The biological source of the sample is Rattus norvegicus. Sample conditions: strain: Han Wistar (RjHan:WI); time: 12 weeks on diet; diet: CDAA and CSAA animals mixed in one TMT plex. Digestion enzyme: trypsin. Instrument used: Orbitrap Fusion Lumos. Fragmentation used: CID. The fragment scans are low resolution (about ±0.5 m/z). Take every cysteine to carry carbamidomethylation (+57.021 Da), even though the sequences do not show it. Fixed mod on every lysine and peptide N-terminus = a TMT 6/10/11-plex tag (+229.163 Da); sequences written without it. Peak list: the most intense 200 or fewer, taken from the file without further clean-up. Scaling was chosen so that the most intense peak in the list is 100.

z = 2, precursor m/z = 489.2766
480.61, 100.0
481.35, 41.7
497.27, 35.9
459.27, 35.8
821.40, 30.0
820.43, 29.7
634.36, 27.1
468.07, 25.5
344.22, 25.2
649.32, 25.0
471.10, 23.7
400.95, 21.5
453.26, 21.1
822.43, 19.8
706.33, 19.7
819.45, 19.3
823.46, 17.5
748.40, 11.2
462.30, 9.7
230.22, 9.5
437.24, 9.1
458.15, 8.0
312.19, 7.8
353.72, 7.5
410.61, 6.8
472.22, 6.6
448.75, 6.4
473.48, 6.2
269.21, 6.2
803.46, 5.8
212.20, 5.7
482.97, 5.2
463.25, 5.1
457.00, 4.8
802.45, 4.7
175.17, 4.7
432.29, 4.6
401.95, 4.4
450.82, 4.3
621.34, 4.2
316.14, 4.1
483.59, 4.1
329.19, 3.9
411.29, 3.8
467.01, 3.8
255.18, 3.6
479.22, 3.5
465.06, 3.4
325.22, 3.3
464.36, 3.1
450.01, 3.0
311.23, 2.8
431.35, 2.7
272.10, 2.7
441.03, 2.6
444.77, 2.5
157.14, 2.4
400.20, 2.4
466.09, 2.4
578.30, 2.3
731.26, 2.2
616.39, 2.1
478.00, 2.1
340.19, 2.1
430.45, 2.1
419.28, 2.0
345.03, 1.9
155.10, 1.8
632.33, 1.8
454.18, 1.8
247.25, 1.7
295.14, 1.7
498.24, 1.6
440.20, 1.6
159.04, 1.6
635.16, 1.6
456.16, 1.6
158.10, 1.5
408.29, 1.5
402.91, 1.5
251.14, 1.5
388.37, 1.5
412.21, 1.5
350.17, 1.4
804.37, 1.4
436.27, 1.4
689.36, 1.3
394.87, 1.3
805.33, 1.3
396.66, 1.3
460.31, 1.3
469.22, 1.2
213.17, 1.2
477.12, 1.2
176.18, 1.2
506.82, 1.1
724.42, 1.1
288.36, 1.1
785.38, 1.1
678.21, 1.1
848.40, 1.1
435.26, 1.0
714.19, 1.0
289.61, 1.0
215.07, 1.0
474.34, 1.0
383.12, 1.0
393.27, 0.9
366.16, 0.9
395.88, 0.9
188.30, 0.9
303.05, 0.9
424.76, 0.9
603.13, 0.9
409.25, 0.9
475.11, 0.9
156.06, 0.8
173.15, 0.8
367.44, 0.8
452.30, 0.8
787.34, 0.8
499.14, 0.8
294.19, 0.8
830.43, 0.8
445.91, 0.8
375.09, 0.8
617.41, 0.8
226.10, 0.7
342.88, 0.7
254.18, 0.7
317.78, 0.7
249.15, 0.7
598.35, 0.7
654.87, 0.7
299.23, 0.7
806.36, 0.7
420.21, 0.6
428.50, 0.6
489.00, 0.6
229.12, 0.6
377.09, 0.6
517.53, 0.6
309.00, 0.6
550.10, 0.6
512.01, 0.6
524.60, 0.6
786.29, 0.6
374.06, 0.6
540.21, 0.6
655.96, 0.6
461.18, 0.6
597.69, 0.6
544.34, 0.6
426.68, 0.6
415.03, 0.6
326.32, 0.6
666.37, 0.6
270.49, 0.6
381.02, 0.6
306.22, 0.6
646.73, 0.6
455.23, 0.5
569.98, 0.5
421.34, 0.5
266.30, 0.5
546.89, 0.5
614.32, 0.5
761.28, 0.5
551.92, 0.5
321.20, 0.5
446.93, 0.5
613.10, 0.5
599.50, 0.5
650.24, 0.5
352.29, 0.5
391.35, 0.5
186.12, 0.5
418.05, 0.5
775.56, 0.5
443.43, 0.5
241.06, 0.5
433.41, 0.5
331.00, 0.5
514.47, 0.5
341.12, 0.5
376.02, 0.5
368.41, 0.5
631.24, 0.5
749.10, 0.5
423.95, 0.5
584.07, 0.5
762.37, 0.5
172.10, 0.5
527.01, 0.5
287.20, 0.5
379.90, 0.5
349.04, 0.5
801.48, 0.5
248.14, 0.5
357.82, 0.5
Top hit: NHPAGPR (confident)
Chemical formula: C39[13C]4H69N14[15N]O11
Calculated mass: 976.5406 Da
Precursor mass error: -1.9 ppm
Share of listed intensity explained: 40%
Backbone bonds with an ion: 6 of 6
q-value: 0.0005
Observed mass: 976.539 Da
Termini: one end was not made by the enzyme
Order taken from the database: none
Matched peaks: parent-H2O^2 (480.61), b2 (481.35), y5 (497.27), y6 (634.36), b1 (344.22), b4 (649.32), a2 (453.26), b5 (706.33), y3-NH3 (312.19), b6 (803.46), y1 (175.17), a4 (621.34), y3 (329.19), y2-NH3 (255.18), y3-H2O (311.23), y2 (272.10), y1-H2O (157.14), y4 (400.20), b3 (578.30), y5 iso1 (498.24), b6 iso1 (804.37), b4 iso1 (650.24)